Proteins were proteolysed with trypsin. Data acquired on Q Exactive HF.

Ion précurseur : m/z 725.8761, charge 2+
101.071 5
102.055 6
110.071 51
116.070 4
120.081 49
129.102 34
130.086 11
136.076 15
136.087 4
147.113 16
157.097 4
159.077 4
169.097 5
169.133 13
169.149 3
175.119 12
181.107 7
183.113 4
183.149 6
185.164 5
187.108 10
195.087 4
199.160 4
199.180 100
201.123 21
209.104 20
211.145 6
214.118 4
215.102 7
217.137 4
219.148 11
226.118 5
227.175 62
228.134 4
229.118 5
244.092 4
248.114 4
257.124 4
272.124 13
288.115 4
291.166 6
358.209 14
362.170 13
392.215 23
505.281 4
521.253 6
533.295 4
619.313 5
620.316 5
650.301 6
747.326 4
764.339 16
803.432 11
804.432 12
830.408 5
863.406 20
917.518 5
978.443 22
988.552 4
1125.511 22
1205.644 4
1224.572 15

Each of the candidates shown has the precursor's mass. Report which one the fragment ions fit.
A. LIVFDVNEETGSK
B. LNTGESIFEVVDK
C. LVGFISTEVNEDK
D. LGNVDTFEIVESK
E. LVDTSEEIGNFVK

Option A.

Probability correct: 99%
Explained peaks:
y1	147.113
y3	291.166
y4	392.215
y5	521.253
y6	650.301
y7	764.339
y8	863.406
y9	978.443
y10	1125.511
y11	1224.572
b2	227.175
y1-18	129.102
y1-17	130.086
y7-17	747.326
a2	199.180
int. TG	159.077
int. DV-28	187.108
int. VN	214.118
int. DV	215.102
int. NE	244.092
int. VFD	362.170
Imm-E	102.055
Imm-F	120.081